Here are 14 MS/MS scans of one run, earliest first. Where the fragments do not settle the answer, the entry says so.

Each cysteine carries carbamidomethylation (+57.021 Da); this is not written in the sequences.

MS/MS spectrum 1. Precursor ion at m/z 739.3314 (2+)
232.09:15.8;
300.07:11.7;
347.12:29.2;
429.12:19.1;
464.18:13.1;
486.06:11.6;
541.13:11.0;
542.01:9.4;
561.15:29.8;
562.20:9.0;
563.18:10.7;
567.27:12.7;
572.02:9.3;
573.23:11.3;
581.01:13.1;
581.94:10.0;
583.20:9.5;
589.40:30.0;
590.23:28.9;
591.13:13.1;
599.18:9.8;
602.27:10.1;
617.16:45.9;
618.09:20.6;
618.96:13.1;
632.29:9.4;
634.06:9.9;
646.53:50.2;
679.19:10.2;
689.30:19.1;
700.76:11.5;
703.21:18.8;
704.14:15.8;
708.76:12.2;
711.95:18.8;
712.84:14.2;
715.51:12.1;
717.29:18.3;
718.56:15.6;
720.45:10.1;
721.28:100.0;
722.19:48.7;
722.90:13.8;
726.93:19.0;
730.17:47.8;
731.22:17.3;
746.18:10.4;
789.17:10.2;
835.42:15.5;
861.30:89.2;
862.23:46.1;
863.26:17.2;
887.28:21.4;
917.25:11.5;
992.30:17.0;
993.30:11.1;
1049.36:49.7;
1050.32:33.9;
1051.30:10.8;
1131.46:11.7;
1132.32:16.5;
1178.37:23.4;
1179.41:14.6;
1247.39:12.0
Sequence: DAIEGMN[Deamidated]GQTLDGR, very likely
Cleavages seen: 10 of 13
Fragment assignments:
- 232.09: y_2
- 300.07: b_3
- 347.12: y_3
- 429.12: b_4
- 486.06: b_5
- 561.15: y_5
- 562.20: y_5 isotope
- 599.18: b_6-18
- 617.16: b_6
- 618.09: b_6 isotope
- 646.53: y_12^2
- 689.30: y_6
- 730.17: parent-18^2
- 746.18: y_7
- 789.17: b_8
- 861.30: y_8
- 862.23: y_8 isotope
- 917.25: b_9
- 992.30: y_9
- 993.30: y_9 isotope
- 1049.36: y_10
- 1050.32: y_10 isotope
- 1131.46: b_11
- 1178.37: y_11
- 1179.41: y_11 isotope

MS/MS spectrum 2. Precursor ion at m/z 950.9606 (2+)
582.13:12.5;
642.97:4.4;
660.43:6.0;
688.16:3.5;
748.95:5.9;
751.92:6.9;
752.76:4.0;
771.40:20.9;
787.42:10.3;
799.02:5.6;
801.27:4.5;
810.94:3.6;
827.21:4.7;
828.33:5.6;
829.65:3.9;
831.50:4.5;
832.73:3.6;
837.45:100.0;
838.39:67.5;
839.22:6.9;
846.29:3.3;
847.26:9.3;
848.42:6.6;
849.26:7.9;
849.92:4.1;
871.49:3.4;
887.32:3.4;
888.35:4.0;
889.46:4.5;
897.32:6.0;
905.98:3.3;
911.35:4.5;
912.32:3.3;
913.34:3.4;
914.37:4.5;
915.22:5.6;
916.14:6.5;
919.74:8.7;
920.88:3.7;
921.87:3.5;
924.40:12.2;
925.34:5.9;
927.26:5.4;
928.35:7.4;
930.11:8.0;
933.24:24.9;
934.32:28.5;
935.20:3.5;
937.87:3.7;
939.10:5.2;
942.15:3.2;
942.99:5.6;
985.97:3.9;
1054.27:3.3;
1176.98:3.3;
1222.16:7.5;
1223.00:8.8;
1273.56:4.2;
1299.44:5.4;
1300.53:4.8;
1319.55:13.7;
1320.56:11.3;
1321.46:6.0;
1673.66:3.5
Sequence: VQPGEAPPYN[Deamidated]GALDCALK, long shot
Fragment assignments:
- 582.13: b_6
- 837.45: y_16^2
- 847.26: y_8
- 911.35: a_9
- 1054.27: b_10
- 1319.55: y_12
- 1320.56: y_12 isotope
- 1673.66: y_16

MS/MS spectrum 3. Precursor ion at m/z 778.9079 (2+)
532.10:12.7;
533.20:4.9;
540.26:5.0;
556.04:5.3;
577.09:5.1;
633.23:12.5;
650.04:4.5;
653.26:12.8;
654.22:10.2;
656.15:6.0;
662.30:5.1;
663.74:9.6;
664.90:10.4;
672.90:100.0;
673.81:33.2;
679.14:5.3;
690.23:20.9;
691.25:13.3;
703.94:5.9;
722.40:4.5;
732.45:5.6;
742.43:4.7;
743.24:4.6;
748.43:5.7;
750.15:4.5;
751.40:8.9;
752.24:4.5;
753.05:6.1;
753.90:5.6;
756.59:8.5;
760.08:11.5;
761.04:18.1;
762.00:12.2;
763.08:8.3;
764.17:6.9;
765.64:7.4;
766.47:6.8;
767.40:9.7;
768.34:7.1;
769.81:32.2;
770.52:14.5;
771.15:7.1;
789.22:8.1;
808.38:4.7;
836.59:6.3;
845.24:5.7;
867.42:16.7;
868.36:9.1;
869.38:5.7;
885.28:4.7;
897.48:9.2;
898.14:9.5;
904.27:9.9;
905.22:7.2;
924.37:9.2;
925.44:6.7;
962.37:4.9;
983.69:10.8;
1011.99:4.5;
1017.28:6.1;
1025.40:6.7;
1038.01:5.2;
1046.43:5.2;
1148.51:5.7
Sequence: VLPVMLDVGTN[Deamidated]NQR, long shot / VLPVMLDVGTNN[Deamidated]QR, long shot / VLPVMLDVGTNNQ[Deamidated]R, long shot
Positional isomers that this scan does not fully resolve.
Fragment assignments (best match):
- 532.10: y_4
- 533.20: y_4 isotope
- 540.26: b_5
- 633.23: y_5
- 653.26: b_6
- 672.90: y_12^2
- 690.23: y_6
- 768.34: b_7
- 769.81: parent-18^2
- 771.15: y_7-18
- 789.22: y_7
- 867.42: b_8
- 868.36: b_8 isotope
- 904.27: y_8
- 905.22: y_8 isotope
- 924.37: b_9
- 925.44: b_9 isotope
- 1017.28: y_9
- 1025.40: b_10

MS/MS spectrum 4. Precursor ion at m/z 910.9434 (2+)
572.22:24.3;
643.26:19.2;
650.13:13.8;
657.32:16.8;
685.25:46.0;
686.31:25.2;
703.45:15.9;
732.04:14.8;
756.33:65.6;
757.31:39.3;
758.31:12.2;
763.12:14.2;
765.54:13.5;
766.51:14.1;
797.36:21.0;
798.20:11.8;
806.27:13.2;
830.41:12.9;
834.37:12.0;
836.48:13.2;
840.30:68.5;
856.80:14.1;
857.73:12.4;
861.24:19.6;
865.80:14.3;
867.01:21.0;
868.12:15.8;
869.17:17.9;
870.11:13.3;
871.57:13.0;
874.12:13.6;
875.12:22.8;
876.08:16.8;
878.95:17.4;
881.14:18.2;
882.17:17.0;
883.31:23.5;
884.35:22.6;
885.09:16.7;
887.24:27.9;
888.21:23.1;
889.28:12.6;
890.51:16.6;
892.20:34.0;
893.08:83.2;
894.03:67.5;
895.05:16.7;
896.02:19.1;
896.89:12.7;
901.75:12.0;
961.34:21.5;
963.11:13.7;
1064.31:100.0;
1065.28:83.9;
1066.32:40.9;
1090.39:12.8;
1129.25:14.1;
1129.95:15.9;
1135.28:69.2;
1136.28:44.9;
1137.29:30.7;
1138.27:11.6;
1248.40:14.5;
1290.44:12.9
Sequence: MVVELIAPVACEEGM[Oxidation]R selected as M+1, toss-up
Fragment assignments:
- 572.22: b_5
- 657.32: a_6
- 685.25: b_6
- 686.31: b_6 isotope
- 756.33: b_7
- 757.31: b_7 isotope
- 1064.31: y_9
- 1065.28: y_9 isotope
- 1135.28: y_10
- 1136.28: y_10 isotope
- 1248.40: y_11

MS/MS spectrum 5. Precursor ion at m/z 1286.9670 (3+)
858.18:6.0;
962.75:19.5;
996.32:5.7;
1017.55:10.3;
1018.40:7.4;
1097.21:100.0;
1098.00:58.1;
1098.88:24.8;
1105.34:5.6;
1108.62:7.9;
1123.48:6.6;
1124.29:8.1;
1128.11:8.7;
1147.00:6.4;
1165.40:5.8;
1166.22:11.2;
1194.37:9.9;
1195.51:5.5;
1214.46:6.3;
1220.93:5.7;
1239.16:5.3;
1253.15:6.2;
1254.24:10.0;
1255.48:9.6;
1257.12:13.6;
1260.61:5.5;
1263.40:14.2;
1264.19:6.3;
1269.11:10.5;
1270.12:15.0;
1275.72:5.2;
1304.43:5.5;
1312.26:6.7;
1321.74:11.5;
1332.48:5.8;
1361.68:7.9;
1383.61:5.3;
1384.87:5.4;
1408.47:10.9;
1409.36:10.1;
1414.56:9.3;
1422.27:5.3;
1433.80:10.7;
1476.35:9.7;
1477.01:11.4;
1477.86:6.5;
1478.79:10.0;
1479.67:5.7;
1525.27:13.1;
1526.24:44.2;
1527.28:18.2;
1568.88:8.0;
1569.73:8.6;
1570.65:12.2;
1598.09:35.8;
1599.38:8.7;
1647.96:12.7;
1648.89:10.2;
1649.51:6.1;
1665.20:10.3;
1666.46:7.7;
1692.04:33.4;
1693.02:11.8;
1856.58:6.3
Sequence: EAYISTGSPSGSITTDEKPSIEGQEVAQTTFTDGIIK selected as M+1, very likely
Cleavages seen: 8 of 36
Fragment assignments:
- 1017.55: y_19^2 or y_29^3
- 1123.48: y_10
- 1128.11: y_33^3
- 1254.24: y_23^2
- 1275.72: y_12-18
- 1332.48: b_26^2
- 1477.01: y_28^2
- 1525.27: y_29^2
- 1568.88: y_30^2
- 1598.09: b_31-18^2
- 1647.96: y_32^2

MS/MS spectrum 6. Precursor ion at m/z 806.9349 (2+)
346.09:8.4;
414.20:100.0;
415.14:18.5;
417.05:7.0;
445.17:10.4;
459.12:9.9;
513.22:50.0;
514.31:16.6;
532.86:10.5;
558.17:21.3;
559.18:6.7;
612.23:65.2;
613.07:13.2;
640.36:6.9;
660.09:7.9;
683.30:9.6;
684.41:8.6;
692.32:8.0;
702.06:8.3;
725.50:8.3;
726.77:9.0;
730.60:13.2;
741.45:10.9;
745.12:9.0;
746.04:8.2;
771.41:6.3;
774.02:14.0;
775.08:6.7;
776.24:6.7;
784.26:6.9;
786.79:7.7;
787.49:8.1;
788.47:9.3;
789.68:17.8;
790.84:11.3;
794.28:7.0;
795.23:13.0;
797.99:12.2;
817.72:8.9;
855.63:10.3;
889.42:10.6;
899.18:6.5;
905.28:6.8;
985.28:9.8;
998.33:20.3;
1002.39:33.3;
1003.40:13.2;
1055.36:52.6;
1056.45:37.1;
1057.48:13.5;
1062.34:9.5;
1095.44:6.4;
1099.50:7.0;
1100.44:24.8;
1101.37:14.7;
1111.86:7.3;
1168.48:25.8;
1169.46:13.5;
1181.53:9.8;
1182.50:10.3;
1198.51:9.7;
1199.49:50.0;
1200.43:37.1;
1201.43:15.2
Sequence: MVDVLN[Deamidated]EQGIVPGIK, toss-up / MVDVLNEQ[Deamidated]GIVPGIK, long shot
Positional isomers that this scan does not fully resolve.
Fragment assignments (best match):
- 346.09: b_3
- 414.20: y_4
- 415.14: y_4 isotope
- 417.05: a_4
- 445.17: b_4
- 513.22: y_5
- 514.31: y_5 isotope
- 558.17: b_5
- 559.18: b_5 isotope
- 683.30: y_7
- 692.32: y_13^2
- 741.45: y_14^2
- 784.26: b_7-18
- 794.28: y_8-17
- 797.99: parent-18^2
- 1055.36: y_10
- 1056.45: y_10 isotope
- 1100.44: b_10
- 1101.37: b_10 isotope
- 1168.48: y_11
- 1169.46: y_11 isotope
- 1181.53: b_11-18
- 1182.50: b_11-17
- 1199.49: b_11
- 1200.43: b_11 isotope

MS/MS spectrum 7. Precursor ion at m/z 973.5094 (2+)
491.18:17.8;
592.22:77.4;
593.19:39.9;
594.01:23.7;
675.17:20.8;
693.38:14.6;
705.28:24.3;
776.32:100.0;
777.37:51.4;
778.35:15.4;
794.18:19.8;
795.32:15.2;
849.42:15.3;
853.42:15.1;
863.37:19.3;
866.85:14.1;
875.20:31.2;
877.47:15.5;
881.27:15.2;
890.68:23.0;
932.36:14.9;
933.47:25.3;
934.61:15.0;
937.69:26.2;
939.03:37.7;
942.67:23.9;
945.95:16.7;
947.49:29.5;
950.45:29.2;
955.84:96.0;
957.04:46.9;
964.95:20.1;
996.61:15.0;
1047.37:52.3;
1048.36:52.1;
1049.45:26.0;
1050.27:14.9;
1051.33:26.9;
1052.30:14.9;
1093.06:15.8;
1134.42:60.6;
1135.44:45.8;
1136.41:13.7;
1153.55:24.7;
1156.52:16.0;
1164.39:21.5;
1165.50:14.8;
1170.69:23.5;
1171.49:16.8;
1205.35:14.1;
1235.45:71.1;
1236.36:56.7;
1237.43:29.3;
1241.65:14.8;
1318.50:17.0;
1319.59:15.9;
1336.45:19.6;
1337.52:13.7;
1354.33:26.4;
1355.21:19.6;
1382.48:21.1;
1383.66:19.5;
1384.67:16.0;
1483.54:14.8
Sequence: FTLTTFTSN[Deamidated]GVAITSTGVK, very likely
Cleavages seen: 12 of 18
Fragment assignments:
- 491.18: y_5
- 592.22: y_6
- 593.19: y_6 isotope
- 705.28: y_7
- 776.32: y_8
- 777.37: y_8 isotope
- 794.18: b_7-18
- 849.42: y_17^2
- 875.20: y_9
- 881.27: b_8-18
- 932.36: y_10
- 1047.37: y_11
- 1134.42: y_12
- 1135.44: y_12 isotope
- 1235.45: y_13
- 1236.36: y_13 isotope
- 1336.45: b_13-18
- 1382.48: y_14
- 1383.66: y_14 isotope
- 1483.54: y_15

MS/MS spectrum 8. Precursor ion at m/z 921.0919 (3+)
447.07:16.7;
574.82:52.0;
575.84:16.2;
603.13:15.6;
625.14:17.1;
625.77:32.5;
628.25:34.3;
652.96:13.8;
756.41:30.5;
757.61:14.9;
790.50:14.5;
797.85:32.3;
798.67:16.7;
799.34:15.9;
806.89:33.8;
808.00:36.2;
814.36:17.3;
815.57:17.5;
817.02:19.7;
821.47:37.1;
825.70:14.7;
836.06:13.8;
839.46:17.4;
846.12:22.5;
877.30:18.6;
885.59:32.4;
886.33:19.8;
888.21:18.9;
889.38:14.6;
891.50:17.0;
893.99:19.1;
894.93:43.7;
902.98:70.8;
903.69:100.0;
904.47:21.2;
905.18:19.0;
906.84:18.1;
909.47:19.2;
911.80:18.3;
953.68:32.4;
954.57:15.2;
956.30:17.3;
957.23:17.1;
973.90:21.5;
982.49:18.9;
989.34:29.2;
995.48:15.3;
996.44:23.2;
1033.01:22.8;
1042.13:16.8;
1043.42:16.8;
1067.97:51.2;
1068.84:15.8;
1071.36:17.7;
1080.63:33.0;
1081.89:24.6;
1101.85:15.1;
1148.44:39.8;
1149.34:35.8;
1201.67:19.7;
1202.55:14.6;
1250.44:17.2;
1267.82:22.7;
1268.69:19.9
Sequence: NIMENPAWYTQYTPYQ[Deamidated]AEISQGR, toss-up / N[Deamidated]IMENPAWYTQYTPYQAEISQGR, long shot / NIMENPAWYTQYTPYQAEISQ[Deamidated]GR, long shot
Positional isomers that this scan does not fully resolve.
Fragment assignments (best match):
- 447.07: y_4
- 625.77: y_11^2
- 756.41: b_12^2
- 797.85: b_13-18^2
- 806.89: b_13^2
- 903.69: y_15^2
- 956.30: b_8
- 996.44: y_16^2
- 1080.63: y_18^2
- 1101.85: b_18^2
- 1201.67: b_20^2
- 1250.44: y_11
- 1267.82: y_21^2

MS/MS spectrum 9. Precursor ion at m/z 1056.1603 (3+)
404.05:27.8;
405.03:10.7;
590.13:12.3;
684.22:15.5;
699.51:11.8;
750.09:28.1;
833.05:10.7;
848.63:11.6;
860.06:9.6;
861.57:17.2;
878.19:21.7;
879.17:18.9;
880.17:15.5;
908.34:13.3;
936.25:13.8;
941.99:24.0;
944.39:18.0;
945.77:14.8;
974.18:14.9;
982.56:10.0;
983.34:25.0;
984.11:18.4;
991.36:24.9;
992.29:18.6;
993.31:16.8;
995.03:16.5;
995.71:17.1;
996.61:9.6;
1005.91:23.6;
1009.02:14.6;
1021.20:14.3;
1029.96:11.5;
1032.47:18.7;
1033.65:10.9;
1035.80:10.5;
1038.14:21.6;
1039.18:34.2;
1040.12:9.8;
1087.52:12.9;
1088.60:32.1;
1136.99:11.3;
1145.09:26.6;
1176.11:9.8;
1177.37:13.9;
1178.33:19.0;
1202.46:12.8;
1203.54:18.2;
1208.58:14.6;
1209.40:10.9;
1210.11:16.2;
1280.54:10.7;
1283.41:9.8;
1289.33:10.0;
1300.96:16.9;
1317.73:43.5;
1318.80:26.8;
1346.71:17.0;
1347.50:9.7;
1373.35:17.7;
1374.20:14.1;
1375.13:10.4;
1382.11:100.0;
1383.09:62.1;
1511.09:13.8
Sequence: VGNPAKPYFLDPDTGSDLTWLQCDAPCK selected as M+1, likely / VGN[Deamidated]PAKPYFLDPDTGSDLTWLQCDAPCK, long shot
Fragment assignments (best match):
- 404.05: y_3
- 405.03: y_3 isotope
- 590.13: y_5
- 750.09: y_6
- 878.19: y_7
- 944.39: b_18^2
- 982.56: y_17^2
- 991.36: y_8
- 992.29: y_8 isotope
- 995.03: b_19^2
- 1087.52: b_10
- 1177.37: y_9
- 1202.46: b_11
- 1208.58: b_22^2
- 1382.11: b_25^2

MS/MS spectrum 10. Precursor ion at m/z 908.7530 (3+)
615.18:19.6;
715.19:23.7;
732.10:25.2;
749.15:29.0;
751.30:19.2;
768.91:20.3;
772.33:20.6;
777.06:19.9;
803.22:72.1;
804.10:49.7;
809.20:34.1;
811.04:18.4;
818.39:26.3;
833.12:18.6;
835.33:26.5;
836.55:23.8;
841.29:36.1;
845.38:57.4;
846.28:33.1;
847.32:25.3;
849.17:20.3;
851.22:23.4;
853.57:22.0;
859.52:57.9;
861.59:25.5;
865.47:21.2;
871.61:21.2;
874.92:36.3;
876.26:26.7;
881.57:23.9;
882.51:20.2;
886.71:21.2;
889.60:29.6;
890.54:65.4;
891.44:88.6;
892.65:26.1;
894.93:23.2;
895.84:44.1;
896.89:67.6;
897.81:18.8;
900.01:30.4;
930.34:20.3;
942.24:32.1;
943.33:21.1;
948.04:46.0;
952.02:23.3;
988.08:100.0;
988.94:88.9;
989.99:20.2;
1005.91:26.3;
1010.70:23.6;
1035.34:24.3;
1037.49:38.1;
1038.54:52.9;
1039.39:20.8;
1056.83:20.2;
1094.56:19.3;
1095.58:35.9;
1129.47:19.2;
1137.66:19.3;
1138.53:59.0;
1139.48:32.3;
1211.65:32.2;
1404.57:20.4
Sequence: DADFSNVDAVFCCLPHGTTQDIIK selected as M+1, very likely
Cleavages seen: 11 of 23
Fragment assignments:
- 749.15: b_7
- 751.30: b_13^2
- 772.33: y_13^2
- 818.39: y_7
- 845.38: y_14^2
- 894.93: y_15^2
- 930.34: y_16^2
- 988.08: y_17^2
- 1037.49: y_18^2
- 1094.56: y_19^2
- 1138.53: y_20^2
- 1211.65: y_21^2

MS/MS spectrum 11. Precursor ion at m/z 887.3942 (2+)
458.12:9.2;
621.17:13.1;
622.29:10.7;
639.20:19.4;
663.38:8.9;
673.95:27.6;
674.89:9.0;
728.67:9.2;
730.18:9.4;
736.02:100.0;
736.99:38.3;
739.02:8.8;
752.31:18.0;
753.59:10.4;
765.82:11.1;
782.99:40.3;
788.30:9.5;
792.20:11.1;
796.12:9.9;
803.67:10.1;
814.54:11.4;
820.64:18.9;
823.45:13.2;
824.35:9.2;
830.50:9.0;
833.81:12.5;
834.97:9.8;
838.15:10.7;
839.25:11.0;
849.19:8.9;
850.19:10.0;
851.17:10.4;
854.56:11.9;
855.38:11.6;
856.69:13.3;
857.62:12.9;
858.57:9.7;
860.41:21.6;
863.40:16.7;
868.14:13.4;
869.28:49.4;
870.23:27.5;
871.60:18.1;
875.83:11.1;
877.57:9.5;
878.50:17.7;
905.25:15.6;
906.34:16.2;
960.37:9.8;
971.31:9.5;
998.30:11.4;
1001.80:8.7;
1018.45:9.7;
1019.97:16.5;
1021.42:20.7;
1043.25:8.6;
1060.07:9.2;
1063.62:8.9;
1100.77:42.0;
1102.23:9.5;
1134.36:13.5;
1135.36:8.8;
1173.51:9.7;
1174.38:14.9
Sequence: GAFGYGSYFALSMMDR selected as M+1, toss-up
Fragment assignments:
- 639.20: y_5
- 752.31: y_6
- 823.45: y_7
- 1021.42: b_10

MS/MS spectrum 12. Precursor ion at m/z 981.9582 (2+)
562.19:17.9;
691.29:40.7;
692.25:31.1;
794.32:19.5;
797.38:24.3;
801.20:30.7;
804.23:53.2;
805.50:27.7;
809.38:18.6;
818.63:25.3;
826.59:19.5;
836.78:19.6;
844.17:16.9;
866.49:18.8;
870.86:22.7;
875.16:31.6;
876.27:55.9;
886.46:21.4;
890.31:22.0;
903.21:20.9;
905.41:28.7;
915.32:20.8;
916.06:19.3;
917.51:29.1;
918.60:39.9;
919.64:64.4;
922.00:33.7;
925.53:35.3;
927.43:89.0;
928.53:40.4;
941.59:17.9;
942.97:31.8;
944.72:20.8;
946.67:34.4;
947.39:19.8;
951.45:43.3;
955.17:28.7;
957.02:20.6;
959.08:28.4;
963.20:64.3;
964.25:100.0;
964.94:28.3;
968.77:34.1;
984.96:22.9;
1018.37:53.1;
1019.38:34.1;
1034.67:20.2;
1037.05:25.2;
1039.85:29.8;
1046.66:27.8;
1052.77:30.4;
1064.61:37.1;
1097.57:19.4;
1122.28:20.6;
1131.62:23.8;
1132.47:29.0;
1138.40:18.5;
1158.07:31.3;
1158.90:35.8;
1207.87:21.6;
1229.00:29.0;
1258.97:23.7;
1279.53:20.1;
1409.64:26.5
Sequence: YYGGNEFIDVIENLCR selected as M+1, likely
Fragment assignments:
- 562.19: y_4
- 691.29: y_5
- 804.23: y_6
- 818.63: y_14^2
- 903.21: y_7
- 1018.37: y_8
- 1019.38: y_8 isotope
- 1131.62: y_9

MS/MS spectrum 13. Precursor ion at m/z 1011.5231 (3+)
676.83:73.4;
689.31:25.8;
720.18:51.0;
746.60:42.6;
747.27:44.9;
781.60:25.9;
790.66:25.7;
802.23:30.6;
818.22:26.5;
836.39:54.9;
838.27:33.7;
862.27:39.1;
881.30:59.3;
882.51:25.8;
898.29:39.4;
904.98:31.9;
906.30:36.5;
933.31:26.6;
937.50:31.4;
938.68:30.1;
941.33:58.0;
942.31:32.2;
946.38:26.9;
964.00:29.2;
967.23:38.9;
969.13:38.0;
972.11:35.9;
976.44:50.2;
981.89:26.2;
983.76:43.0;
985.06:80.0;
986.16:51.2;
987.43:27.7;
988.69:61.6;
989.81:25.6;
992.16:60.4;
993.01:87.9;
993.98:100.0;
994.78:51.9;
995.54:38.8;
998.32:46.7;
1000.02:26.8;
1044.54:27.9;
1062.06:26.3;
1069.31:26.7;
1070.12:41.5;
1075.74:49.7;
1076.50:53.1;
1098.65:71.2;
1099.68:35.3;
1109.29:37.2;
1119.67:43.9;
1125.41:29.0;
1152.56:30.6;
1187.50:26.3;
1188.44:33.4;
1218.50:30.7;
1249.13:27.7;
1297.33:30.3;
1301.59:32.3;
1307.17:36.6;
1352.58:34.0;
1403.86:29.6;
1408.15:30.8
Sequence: VLLDTFFGPPSVGVYSPSVQSTLYQMAK selected as M+1, very likely
Cleavages seen: 8 of 27
Fragment assignments:
- 689.31: b_6
- 802.23: y_14^2
- 836.39: b_7
- 941.33: y_8
- 942.31: y_8 isotope
- 964.00: y_18-18^2
- 981.89: b_19^2
- 1070.12: y_20^2
- 1098.65: y_21^2
- 1352.58: y_12
- 1408.15: b_26^2

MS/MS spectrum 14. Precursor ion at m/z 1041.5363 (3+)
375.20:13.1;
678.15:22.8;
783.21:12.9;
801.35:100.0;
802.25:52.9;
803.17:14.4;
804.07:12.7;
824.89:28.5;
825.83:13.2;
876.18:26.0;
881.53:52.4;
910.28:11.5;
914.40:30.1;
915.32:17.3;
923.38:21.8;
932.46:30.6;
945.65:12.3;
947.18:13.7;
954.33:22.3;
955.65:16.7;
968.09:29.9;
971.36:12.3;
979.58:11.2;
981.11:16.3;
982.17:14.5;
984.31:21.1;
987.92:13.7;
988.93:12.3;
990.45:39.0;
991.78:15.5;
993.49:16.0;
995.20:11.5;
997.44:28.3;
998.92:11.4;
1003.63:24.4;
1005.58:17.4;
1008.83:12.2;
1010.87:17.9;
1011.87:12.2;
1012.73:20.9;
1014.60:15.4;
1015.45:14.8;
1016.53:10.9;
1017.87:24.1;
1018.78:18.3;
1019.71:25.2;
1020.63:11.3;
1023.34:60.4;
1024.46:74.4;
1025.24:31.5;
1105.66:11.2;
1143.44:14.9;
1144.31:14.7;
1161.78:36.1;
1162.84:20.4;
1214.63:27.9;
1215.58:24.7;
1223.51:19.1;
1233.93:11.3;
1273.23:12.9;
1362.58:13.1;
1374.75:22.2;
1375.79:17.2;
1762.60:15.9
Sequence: VAFSSADPGLQILDYALFANDLPSEIVEK, very likely
Cleavages seen: 8 of 28 | Cleavage: one end was not made by the enzyme
Fragment assignments:
- 375.20: y_3
- 678.15: b_7
- 801.35: y_7
- 802.25: y_7 isotope
- 824.89: b_16^2
- 881.53: b_17^2
- 914.40: y_8
- 915.32: y_8 isotope
- 990.45: b_19^2
- 1143.44: y_10
- 1161.78: b_22^2
- 1214.63: y_11
- 1215.58: y_11 isotope
- 1223.51: y_22^2
- 1374.75: b_26^2

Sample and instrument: Proteolytic enzyme: trypsin. MS/MS fragmentation: CID. Expect fragment mass errors of up to 0.5 m/z.